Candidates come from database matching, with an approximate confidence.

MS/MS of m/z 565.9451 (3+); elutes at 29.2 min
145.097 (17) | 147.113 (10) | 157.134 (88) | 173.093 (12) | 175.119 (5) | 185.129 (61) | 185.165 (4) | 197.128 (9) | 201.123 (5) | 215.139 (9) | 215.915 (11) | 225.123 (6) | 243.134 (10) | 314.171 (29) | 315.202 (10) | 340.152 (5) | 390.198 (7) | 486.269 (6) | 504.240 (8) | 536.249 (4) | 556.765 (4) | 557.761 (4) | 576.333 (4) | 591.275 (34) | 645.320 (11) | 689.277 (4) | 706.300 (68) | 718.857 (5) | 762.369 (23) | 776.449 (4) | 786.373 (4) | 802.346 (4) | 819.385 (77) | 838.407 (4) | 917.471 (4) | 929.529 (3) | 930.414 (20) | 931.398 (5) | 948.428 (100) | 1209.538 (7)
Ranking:
1) TASFSESRTDEVAPAK 90%
Chemical formula: C71H114N20O28 | Calculated monoisotopic mass: 1694.8111 Da | Precursor mass error: +1.4 ppm | Bonds covered: 5 of 15 | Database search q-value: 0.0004 | Source protein: ATP-citrate synthase (ACLY, Q32PF2) | Protein's organism: Bos taurus | Observed mass: 1694.813 Da | Order taken from the database: T1-A2, S5-A13, P14-A15
Ion assignments:
762.369 y14^2
145.097 a2
173.093 b2
645.320 y12^2
147.113 y1
315.202 y3
201.123 y2-NH3
718.857 y13^2
Apparently also in the isolation window: ALELDSNNEK (2+, m/z 566.78): b2 185.129, b3 314.171, y3 390.198, y4 504.240, y5 591.275, y6 706.300, y7 819.385, y8 948.428

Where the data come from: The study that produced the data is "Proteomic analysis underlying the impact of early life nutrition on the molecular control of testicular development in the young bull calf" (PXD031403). Organism: Bos taurus. Sample conditions: material: testes parenchyma. For digestion, trypsin was used. Note that the data were acquired on Q Exactive with HCD fragmentation.